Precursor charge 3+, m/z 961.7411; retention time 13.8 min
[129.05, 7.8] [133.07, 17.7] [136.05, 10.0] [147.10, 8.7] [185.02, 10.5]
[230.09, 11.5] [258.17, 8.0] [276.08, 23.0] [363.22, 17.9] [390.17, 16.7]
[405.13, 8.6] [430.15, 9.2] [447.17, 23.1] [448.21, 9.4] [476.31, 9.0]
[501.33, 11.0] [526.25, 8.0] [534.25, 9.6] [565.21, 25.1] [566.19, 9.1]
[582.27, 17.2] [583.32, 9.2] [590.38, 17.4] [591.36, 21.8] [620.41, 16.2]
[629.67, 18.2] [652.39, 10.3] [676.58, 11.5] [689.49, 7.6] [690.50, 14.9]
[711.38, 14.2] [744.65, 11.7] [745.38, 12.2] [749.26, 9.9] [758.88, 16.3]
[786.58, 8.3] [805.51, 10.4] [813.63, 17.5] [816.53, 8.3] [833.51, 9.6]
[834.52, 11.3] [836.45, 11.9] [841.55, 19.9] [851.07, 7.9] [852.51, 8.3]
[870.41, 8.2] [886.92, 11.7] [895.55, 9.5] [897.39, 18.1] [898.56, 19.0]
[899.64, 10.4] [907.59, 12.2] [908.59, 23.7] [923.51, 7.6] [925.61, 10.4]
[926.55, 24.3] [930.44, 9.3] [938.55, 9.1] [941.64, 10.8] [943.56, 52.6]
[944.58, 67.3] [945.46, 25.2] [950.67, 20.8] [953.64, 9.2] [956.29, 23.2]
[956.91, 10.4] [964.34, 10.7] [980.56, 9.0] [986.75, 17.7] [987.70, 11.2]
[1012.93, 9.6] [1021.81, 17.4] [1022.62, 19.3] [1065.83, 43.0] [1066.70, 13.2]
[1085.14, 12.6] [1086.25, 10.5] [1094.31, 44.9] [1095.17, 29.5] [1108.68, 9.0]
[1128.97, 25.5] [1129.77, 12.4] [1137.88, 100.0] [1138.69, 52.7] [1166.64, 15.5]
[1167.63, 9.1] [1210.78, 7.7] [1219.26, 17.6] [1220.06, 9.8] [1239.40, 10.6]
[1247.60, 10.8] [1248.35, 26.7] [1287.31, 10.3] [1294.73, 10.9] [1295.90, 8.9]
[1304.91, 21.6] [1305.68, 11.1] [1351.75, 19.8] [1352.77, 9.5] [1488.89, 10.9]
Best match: C[+57.0215]DNGYSGSASATSHHGKGESGSEGSLSEK (0.99)
Precursor mass error: +0.2 ppm
Matched intensity: 37%
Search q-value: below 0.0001
Precursor neutral mass: 2882.201 Da
Order not fixed by the main ion series: C1-N3, S8-A9, S10-A11, T12-S13, G18-E19, S20-G21, G24-S25, S27-E28
Ion assignments: 129.05 y_1-H2O, 133.07 a_1, 136.05 Y immonium, 147.10 y_1, 276.08 b_2 or y_2, 363.22 y_3, 390.17 b_3, 430.15 b_4-NH3, 447.17 b_4, 448.21 b_4 isotope, 476.31 y_4, 620.41 y_6, 676.58 y_14 2+, 689.49 b_14-H2O 2+, 749.26 y_7, 813.63 y_16 2+, 836.45 y_8, 870.41 y_27 3+ or b_27 3+, 907.59 y_18 2+, 980.56 y_10, 986.75 y_20 2+, 1065.83 y_22 2+, 1094.31 y_23 2+, 1137.88 y_24 2+, 1166.64 y_12, 1167.63 y_12 isotope, 1219.26 y_25 2+, 1247.60 y_26 2+, 1294.73 y_13, 1295.90 y_13 isotope, 1304.91 y_27 2+ or b_27 2+, 1351.75 y_14, 1352.77 y_14 isotope, 1488.89 y_15

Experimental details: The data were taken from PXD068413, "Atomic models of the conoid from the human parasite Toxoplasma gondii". Origin (species): Toxoplasma gondii. The digest was prepared with trypsin. The spectra were recorded on Orbitrap Eclipse. The fragment scans are low resolution (about ±0.5 m/z).